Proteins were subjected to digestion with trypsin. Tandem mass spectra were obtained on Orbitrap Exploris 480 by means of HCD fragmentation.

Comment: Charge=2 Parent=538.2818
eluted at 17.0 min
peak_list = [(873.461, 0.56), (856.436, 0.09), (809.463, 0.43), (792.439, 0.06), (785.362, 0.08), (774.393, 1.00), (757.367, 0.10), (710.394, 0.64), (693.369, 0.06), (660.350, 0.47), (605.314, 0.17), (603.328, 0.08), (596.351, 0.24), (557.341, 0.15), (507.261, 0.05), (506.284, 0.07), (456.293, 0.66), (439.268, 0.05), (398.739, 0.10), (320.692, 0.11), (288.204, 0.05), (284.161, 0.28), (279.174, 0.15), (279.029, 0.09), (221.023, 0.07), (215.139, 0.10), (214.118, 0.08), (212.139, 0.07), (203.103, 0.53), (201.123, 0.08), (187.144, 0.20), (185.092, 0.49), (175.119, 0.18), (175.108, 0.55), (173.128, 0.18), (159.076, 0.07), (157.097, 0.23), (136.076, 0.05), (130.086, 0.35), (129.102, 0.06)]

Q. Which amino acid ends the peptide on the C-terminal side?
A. Arginine, R.

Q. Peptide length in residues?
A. 10 residues.

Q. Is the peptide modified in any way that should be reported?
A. Yes. Reportable: oxidation on M6.

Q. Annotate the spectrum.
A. 175.119 y1, 288.204 y2, 456.293 y4, 603.328 y5, 660.350 y6, 774.393 y7, 873.461 y8, 203.103 b2, 439.268 y4-NH3, 596.351 y6-CH4SO, 710.394 y7-CH4SO, 757.367 y7-NH3, 809.463 y8-CH4SO, 856.436 y8-NH3, 185.092 b2-H2O, 284.161 b3-H2O, 175.108 a2, 506.284 p-CH4SO++, 173.128 internal TV-CO, 201.123 internal TV, 214.118 internal VN

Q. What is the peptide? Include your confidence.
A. TTVNGM[Oxidation]PALR (almost certain)

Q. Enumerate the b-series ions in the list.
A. b2.